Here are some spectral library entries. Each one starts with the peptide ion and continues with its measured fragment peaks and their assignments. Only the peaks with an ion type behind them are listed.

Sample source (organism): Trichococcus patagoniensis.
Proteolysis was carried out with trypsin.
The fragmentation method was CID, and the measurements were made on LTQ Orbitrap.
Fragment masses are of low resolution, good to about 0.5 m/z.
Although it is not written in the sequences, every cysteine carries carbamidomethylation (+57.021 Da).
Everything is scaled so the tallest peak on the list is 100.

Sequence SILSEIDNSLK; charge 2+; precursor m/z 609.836
509.59=34.9 [y9²⁺]
576.36=56.2 [y5]
600.44=47.3 [precursor-H2O²⁺]
689.20=23.2 [y6]
818.35=18.5 [y7]
905.26=76.1 [y8]
1000.44=11.8 [y9-H2O]
1018.47=100.0 [y9]
1055.31=15.6 [b10-NH3]
1072.33=24.0 [b10]
Confidence: firm

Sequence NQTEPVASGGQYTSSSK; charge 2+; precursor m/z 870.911
454.92=11.9 [b4-H2O]
473.00=7.0 [b4]
634.88=3.2 [y13²⁺]
651.10=2.0 [b6-H2O]
668.99=4.2 [b6]
672.07=2.5 [y6]
722.10=1.7 [b7-H2O]
723.31=2.5 [b7-NH3]
740.12=6.7 [b7]
749.70=2.5 [y15²⁺]
857.03=2.7 [y8]
861.78=4.5 [precursor-H2O²⁺]
914.16=7.4 [y9]
1001.29=15.0 [y10]
1069.18=1.6 [b11]
1072.28=17.6 [y11]
1232.38=3.8 [b12]
1250.46=4.5 [y13-H2O]
1268.34=100.0 [y13]
1333.26=2.8 [b13]
1397.37=15.7 [y14]
1498.29=14.9 [y15]
Confidence: firm

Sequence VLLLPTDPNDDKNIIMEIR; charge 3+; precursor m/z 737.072
325.85=4.7 [b3]
438.87=6.7 [b4]
666.22=3.4 [y17³⁺]
886.11=100.0 [y15²⁺]
942.68=25.0 [y16²⁺]
961.67=2.4 [b17²⁺]
999.07=43.3 [y17²⁺]
Confidence: firm

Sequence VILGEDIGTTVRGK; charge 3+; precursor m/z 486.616
538.38=3.1 [y10²⁺]
566.79=11.3 [y11²⁺]
623.21=100.0 [y12²⁺]
679.85=2.4 [y13²⁺]
Confidence: firm